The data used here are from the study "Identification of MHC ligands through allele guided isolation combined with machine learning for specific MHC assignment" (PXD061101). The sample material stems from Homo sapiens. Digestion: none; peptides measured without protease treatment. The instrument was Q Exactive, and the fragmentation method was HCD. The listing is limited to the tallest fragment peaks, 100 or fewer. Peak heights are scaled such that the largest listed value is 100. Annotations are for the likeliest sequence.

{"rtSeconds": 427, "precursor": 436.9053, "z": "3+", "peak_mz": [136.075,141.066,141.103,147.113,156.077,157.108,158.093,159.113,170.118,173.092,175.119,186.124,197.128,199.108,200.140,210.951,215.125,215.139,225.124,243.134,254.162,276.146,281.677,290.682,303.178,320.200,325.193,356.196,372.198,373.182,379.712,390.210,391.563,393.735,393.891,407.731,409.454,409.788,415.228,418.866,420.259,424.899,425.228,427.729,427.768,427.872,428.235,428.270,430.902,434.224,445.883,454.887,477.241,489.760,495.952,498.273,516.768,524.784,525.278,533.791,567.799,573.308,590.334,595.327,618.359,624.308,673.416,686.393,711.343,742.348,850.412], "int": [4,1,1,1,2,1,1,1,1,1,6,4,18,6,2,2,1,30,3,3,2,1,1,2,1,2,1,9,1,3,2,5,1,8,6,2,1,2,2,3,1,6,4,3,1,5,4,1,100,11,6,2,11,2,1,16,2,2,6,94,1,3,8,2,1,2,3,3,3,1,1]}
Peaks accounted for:
175.119  y1 +R
303.178  y2 +Q
390.210  y3 +S
477.241  y4 +S
624.308  y5 +F
711.343  y6 +S
434.224  y7^2 +R
498.273  y8^2 +K
533.791  y9^2 +A
356.196  y9^3
590.334  y10^2 +I
393.891  y10^3
243.134  b2 +EI
567.799  b10^2
157.108  y1-H2O
158.093  y1-NH3
372.198  y3-H2O
373.182  y3-NH3
850.412  y7-NH3
489.760  y8-NH3^2
524.784  y9-H2O^2
525.278  y9-NH3^2
225.124  b2-H2O
290.682  b5-H2O^2
407.731  b7-H2O^2
215.139  a2
430.902  precursor-H2O^3
200.140  int. AK
Ranked matches: {"EIAKRSFSSQR": "80%", "ELAKRSFSSQR": "20%"}
The I/L forms fit the peaks equally well.
Observed mass: 1307.694 Da